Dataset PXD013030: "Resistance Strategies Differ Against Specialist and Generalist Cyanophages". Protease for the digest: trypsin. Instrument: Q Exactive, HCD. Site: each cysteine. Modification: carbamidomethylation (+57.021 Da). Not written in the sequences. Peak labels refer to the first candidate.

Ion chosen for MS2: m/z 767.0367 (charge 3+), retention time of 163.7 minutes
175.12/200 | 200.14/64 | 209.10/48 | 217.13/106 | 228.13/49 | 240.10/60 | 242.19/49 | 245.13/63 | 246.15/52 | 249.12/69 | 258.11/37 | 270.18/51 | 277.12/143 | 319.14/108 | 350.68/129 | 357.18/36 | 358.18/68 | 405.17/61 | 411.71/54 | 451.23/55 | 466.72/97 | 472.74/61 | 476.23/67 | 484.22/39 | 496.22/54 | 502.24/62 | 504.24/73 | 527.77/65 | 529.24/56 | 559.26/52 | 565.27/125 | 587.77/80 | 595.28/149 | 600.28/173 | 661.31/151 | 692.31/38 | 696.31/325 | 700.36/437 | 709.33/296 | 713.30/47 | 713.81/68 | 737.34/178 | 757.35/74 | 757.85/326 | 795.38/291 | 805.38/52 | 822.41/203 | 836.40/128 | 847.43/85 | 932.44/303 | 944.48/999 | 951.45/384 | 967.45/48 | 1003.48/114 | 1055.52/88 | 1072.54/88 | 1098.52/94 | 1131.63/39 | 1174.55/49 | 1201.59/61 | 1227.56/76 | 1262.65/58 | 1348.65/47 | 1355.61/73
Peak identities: 175.12: y1, 200.14: internal-NI-CO, 209.10: b2, 228.13: internal-NI, 240.10: internal-EQ-H2O, 246.15: y2, 249.12: internal-EF-CO, 258.11: internal-EQ, 277.12: internal-EF, 350.68: y6^2, 357.18: internal-NIE, 358.18: y3-NH3, 405.17: internal-FEQ, 411.71: b8^2, 472.74: y8^2, 476.23: b9^2, 496.22: b5, 504.24: y4, 527.77: y9-H2O^2, 595.28: b6, 700.36: y6, 709.33: b7, 805.38: b8-NH3, 822.41: b8, 847.43: y7, 944.48: y8, 951.45: b9, 1055.52: y9-NH3, 1072.54: y9, 1098.52: b10, 1201.59: y10, 1227.56: b11, 1348.65: y11, 1355.61: b12
Leading candidate: AHSEAVNIEFEQPFPVEEAR (prob. 99%)
Modifications: none
Formula: C102H151N27O34
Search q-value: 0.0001
Stretches of unproven order: A1-H2, S3-A5, P15-V16